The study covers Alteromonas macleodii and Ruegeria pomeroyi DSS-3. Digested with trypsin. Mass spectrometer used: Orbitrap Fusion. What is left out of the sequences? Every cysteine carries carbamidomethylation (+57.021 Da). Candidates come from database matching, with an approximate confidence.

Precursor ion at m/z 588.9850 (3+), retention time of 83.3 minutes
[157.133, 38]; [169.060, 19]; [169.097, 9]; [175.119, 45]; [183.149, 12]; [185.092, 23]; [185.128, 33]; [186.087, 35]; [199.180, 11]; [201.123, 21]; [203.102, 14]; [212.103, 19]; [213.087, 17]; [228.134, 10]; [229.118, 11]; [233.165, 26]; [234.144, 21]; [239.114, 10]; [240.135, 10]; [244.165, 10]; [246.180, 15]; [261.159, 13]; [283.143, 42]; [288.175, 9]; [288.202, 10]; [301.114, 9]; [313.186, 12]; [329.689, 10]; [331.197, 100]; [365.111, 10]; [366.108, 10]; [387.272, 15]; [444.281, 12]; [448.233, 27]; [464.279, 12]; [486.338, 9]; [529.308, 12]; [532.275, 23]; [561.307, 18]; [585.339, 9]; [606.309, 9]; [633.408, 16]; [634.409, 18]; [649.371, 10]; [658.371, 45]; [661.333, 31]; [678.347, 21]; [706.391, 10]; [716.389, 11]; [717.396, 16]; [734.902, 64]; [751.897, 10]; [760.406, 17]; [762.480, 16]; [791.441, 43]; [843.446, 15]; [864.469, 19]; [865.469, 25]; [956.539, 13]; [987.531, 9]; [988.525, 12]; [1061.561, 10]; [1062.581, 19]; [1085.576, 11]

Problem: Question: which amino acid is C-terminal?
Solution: Arginine, i.e. R.

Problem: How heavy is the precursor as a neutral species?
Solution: (m/z − 1.00728) × 3 = 1763.933 Da.

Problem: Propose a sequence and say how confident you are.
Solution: LAASVTHELGQPIAAMR
Certainty: almost certain, 99%
Not ruled out: none

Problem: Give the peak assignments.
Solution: y6 (658.37), y1 (175.12), a2 (157.13), b2 (185.13), y4 (448.23), y8 (843.45), y9 (956.54), y10 (1085.58), y6++ (329.69)